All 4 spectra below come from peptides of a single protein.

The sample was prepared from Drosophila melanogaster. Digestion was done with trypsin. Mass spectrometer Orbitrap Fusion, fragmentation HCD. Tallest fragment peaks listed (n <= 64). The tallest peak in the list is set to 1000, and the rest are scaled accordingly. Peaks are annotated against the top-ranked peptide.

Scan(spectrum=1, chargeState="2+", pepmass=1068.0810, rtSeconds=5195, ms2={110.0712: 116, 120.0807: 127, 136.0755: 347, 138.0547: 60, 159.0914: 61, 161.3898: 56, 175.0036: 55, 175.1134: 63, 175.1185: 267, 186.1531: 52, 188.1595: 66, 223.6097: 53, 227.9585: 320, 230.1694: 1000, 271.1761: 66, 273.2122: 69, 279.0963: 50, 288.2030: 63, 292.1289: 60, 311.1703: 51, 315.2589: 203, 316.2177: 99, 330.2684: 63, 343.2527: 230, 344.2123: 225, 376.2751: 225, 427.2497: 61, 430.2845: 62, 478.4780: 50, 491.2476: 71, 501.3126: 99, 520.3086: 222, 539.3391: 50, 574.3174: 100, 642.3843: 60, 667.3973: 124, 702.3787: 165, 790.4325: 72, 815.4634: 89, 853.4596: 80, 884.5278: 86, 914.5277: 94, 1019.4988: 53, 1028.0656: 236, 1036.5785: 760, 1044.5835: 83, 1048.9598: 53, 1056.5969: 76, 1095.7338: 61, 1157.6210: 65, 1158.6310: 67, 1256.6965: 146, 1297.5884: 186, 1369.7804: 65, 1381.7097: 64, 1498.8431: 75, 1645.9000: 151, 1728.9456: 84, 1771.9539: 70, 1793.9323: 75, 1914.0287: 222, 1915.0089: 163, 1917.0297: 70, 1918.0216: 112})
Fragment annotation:
- y1 +R, 175.1185
- y2 +I, 288.2030
- y4 +NV, 501.3126
- y10, 1157.6210
- y11 +V, 1256.6965
- y12 +L, 1369.7804
- b1 +[TMT6plex]-N, 344.2123
- b2 +M[Oxidation], 491.2476
- y2-17, 271.1761
- b2-64, 427.2497
- b3-64, 574.3174
- b4-64, 702.3787
- b5-64, 815.4634
- b6-64, 914.5277
- a1, 316.2177
- immonium F, 120.0807
- whole tag, 230.1694
- y10 iso1, 1158.6310
Putative IDs:
- [TMT6plex]-NM[Oxidation]FQLVNVNSLENVIR (0.99)

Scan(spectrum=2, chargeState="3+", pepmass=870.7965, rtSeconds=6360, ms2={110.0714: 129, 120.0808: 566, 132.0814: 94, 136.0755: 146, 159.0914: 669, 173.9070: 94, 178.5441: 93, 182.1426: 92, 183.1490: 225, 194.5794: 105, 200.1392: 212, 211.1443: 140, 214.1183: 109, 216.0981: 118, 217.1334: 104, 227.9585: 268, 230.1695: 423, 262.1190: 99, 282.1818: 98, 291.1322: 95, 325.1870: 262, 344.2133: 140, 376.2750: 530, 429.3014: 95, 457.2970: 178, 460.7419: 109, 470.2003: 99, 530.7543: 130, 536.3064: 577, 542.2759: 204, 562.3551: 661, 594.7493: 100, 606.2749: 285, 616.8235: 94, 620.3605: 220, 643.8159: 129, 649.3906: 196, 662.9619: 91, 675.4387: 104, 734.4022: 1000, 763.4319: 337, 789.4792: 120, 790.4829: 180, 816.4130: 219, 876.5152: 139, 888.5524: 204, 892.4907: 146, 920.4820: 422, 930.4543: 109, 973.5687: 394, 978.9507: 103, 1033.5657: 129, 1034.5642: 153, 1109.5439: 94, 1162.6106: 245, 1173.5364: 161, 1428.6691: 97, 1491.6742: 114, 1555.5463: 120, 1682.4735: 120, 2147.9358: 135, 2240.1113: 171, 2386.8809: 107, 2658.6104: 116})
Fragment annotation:
- y1 +K[TMT6plex], 376.2750
- y2 +C[Carbamidomethyl], 536.3064
- y3 +L, 649.3906
- y4 +N, 763.4319
- y5 +L, 876.5152
- y6 +P, 973.5687
- b1 +[TMT6plex]-N, 344.2133
- b2 +L, 457.2970
- b3 +Y, 620.3605
- b4 +N, 734.4022
- b5 +W, 920.4820
- b6 +L, 1033.5657
- b7 +E, 1162.6106
- a2, 429.3014
- a5, 892.4907
- int PL-28, 183.1490
- int PL, 211.1443
- int FN, 262.1190
- int NPL, 325.1870
- immonium F, 120.0808
- immonium Y, 136.0755
- immonium W, 159.0914
- whole tag, 230.1695
- b6 iso1, 1034.5642
Putative IDs:
- [TMT6plex]-NLYNWLEVDFNPLNLC[Carbamidomethyl]K[TMT6plex] (0.99)

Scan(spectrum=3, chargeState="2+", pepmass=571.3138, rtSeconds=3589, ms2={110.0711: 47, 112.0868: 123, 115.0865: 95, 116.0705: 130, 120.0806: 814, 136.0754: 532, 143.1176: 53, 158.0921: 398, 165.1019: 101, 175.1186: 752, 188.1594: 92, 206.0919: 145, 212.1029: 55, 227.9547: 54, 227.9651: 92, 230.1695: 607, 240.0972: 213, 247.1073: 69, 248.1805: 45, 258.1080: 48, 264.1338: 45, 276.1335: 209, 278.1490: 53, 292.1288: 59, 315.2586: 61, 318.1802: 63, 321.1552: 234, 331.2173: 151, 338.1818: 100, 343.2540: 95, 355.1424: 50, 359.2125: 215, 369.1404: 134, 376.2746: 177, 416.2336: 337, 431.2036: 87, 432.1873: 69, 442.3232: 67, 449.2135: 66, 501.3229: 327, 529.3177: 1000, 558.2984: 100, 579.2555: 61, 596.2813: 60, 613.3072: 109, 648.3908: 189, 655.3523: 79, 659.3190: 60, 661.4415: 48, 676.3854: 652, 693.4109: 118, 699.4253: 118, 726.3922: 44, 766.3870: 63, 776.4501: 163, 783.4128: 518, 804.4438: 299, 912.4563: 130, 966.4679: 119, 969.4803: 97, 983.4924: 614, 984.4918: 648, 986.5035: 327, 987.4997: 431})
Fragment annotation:
- y1 +R, 175.1186
- y2 +Y, 338.1818
- y4 +FQ, 613.3072
- y5 +L, 726.3922
- y6 +G, 783.4128
- b1 +[TMT6plex]-E, 359.2125
- b2 +G, 416.2336
- b3 +L, 529.3177
- b4 +F, 676.3854
- b5 +Q, 804.4438
- y1-17, 158.0921
- y2-17, 321.1552
- y3-17, 449.2135
- y4-17, 596.2813
- y6-17, 766.3870
- a1, 331.2173
- a3, 501.3229
- a4, 648.3908
- a5, 776.4501
- int QY-28, 264.1338
- int FQ, 276.1335
- int QY, 292.1288
- int GLF, 318.1802
- immonium R-17, 112.0868
- immonium F, 120.0806
- immonium Y, 136.0754
- whole tag, 230.1695
Putative IDs:
- [TMT6plex]-EGLFQYR (0.99)

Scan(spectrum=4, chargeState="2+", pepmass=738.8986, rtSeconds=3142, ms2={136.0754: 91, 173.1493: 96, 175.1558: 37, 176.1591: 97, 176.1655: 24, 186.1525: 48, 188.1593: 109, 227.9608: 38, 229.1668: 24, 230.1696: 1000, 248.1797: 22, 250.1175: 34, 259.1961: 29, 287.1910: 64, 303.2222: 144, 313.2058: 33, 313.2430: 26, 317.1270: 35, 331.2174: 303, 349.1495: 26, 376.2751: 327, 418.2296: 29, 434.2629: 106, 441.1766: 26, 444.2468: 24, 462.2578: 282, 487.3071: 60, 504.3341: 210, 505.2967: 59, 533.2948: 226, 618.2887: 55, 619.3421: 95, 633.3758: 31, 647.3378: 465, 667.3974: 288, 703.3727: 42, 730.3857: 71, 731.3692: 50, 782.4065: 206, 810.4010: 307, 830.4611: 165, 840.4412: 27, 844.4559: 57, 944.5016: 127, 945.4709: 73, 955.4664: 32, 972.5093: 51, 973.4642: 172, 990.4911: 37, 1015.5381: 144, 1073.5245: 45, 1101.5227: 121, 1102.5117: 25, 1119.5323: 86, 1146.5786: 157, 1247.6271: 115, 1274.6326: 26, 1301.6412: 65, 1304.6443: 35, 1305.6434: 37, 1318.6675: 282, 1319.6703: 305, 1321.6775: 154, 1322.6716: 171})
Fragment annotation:
- y1 +K[TMT6plex], 376.2751
- y2 +Q, 504.3341
- y3 +Y, 667.3974
- y4 +Y, 830.4611
- y5 +N, 944.5016
- y6 +A, 1015.5381
- y7 +M, 1146.5786
- b1 +[TMT6plex]-T, 331.2174
- b2 +M, 462.2578
- b3 +A, 533.2948
- b4 +N, 647.3378
- b5 +Y, 810.4010
- b6 +Y, 973.4642
- b7 +Q, 1101.5227
- y2-17, 487.3071
- b2-18, 444.2468
- a1, 303.2222
- a2, 434.2629
- a3, 505.2967
- a4, 619.3421
- a5, 782.4065
- a6, 945.4709
- a7, 1073.5245
- parent-17^2+, 730.3857
- int MAN, 317.1270
- int ANY, 349.1495
- int NYY, 441.1766
- immonium Y, 136.0754
- whole tag, 230.1696
Putative IDs:
- [TMT6plex]-TMANYYQK[TMT6plex] (0.99)

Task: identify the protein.
Eukaryotic translation initiation factor 3 subunit A (eIF3a, Q9VN25).

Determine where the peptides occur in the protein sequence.
EGLFQYR (71-77), NMFQLVNVNSLENVIR (78-93), TMANYYQK (275-282), NLYNWLEVDFNPLNLCK (393-409).

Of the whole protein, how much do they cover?
48/1140 residues (4%).